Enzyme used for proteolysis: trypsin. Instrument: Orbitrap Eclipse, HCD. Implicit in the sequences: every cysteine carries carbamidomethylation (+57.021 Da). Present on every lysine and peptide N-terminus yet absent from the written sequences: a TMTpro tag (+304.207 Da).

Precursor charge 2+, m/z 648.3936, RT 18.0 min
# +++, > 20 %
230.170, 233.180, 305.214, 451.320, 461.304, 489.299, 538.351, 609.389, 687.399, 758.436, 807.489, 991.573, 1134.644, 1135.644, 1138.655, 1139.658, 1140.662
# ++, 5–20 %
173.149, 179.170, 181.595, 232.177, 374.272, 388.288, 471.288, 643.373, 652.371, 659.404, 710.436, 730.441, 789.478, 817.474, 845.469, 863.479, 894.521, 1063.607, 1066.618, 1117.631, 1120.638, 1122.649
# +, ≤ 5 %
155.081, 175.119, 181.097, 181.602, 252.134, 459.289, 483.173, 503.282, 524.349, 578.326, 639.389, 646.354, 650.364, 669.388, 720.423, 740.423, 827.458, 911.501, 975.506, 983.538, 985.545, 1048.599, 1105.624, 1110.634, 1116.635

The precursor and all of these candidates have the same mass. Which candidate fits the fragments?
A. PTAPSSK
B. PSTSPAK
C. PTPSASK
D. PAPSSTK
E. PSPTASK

E, i.e. PSPTASK.

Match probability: 0.99
Peak labels: 305.214 = tag ion | 374.272 = a_1 | 451.320 = y_1 | 461.304 = a_2 | 471.288 = b_2-H2O | 489.299 = b_2 | 538.351 = y_2 | 609.389 = y_3 | 639.389 = parent-H2O(2+) | 659.404 = a_4 | 669.388 = b_4-H2O | 687.399 = b_4 | 710.436 = y_4 | 730.441 = a_5 | 740.423 = b_5-H2O | 758.436 = b_5 | 789.478 = y_5-H2O | 807.489 = y_5 | 817.474 = a_6 | 827.458 = b_6-H2O | 845.469 = b_6 | 894.521 = y_6